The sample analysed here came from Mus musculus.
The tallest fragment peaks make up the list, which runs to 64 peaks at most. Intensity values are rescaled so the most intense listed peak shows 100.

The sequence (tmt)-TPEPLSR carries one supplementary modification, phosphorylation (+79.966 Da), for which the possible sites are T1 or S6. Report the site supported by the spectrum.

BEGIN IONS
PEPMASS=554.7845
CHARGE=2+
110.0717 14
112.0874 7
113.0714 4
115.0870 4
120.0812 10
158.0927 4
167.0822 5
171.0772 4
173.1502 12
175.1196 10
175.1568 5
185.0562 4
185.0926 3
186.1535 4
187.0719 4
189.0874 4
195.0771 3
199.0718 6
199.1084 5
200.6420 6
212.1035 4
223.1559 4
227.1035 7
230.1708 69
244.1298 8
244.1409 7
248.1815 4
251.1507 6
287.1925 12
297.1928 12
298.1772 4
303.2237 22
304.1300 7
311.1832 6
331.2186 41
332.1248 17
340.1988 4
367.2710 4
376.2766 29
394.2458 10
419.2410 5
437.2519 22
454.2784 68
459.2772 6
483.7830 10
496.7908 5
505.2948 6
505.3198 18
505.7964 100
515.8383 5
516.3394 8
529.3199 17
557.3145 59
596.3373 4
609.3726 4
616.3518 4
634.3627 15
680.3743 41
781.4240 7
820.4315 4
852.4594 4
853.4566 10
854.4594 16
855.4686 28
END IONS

The site is S6: (tmt)-TPEPLS(ph)R. b(1) at 331.2186 and b(3) at 557.3145: consistent with S6, not with T1.

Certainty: 99%
Assigned peaks:
175.12: y(1)
331.22: b(1)
557.31: b(3)
158.09: y(1)-17
244.14: y(2)-98
454.28: y(4)-98
680.37: y(6)-98
303.22: a(1)
529.32: a(3)
505.80: parent-98^2
199.11: internal PE-28
227.10: internal PE
112.09: R-17 immonium
230.17: cleaved tag